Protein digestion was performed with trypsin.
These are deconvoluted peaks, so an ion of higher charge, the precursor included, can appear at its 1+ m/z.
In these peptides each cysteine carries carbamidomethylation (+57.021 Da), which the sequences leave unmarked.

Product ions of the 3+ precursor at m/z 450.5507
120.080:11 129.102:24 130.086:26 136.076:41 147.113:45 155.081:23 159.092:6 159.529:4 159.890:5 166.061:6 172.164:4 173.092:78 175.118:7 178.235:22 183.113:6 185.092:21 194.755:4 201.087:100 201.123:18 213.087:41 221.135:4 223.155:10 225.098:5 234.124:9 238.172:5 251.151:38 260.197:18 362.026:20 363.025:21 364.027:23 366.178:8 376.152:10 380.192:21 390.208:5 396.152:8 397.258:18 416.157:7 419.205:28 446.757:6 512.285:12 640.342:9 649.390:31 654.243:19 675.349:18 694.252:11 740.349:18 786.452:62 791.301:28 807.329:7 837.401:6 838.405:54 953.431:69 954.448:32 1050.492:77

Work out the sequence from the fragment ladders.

For precursor m/z 450.5507 and charge 3+: neutral mass 1348.630 Da.

y fragments, read from the C-terminus, starting with one water and one proton (19.018):
y1 147.113: +128.095 = K
y2 260.197: +113.084 = L/I
y3 397.258: +137.061 = H
y4 512.285: +115.027 = D
y5 675.349: +163.064 = Y
y6 838.405: +163.056 = Y
y7 953.431: +115.026 = D
y8 1050.492: +97.061 = P
Remaining mass between the last y ion and MH+: 299.15 = a gap that may be L/I + W (this step gives no order)

So far the sequence reads [gap 299.15]PDYYDHLK, with masses in place of the unread parts. L = Leu or Ile.

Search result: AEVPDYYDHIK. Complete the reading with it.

299.15: AEV, 299.148 by calculation
Total: 1348.630 Da calculated, 1348.630 Da from the precursor.

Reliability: 99%
Peak identities:
y1-H2O+	129.102
y1-NH3+	130.086
Y immonium	136.076
y1+	147.113
a2+	173.092
PD-CO internal	185.092
b2+	201.087
PD internal	213.087
HI-CO internal	223.155
HI internal	251.151
y2+	260.197
DHI internal	366.178
PDY internal	376.152
y3+	397.258
YDH internal	416.157
y4+	512.285
PDYYD internal	654.243
y5+	675.349
PDYYDH internal	791.301
y6+	838.405
y7+	953.431
y8+	1050.492